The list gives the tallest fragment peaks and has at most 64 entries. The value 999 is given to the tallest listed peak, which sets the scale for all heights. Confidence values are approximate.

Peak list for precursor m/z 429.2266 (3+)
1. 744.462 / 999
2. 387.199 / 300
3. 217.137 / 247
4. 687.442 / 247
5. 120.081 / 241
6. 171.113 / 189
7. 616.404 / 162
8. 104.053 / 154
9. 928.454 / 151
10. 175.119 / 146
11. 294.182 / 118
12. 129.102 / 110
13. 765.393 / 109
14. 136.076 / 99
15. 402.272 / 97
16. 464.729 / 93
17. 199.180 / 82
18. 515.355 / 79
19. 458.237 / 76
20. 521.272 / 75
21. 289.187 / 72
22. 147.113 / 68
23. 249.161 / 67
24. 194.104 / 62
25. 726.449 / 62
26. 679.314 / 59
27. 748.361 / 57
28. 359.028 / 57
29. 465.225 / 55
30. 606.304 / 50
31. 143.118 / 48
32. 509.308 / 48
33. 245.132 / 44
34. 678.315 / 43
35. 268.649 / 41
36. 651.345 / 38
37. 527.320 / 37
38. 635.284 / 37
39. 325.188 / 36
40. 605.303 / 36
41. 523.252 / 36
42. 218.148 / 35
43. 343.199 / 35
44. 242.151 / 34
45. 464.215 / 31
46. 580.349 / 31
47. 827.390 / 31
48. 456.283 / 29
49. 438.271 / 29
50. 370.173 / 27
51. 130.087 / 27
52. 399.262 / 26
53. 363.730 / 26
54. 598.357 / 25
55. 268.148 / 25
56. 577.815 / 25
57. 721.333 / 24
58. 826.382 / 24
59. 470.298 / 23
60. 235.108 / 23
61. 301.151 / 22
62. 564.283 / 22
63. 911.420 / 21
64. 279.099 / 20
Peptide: MIIYNKNDFK [confident]
Modified residues: none; Monoisotopic mass: 1284.6536 Da; Precursor mass error: +3.4 ppm; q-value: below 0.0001; Source protein: 7-carboxy-7-deazaguanine synthase (queE, F0RF37); Organism: Cellulophaga lytica; Precursor neutral mass: 1284.658 Da
Ion assignments: 217.137 is a(2) | 120.081 is immonium F | 104.053 is immonium M | 928.454 is y(7) | 294.182 is y(2) | 129.102 is y(1)-18 | 765.393 is y(6) | 136.076 is immonium Y | 464.729 is y(7)(2+) | 147.113 is y(1) | 748.361 is y(6)-17 | 245.132 is b(2) | 651.345 is y(5) | 523.252 is y(4) | 130.087 is y(1)-17 | 577.815 is y(9)(2+) | 911.420 is y(7)-17
Further peaks fit a co-eluting peptide: IGATILAAK, charge 2, m/z 429.28; its peaks: 171.113 is b(2) | 242.151 is b(3) | 289.187 is y(3) | 343.199 is b(4) | 402.272 is y(4) | 456.283 is b(5) | 515.355 is y(5) | 616.404 is y(6) | 687.442 is y(7) | 744.462 is y(8)

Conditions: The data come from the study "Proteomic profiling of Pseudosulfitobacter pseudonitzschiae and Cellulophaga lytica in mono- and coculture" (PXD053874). The study's record names Cellulophaga lytica and Pseudosulfitobacter pseudonitzschiae. The sample: material: cells from agar colonies; medium: RMAR agar (1.2% agar). The protein sample was treated with trypsin for digestion. Which instrument and fragmentation? Orbitrap Exploris 480 and HCD.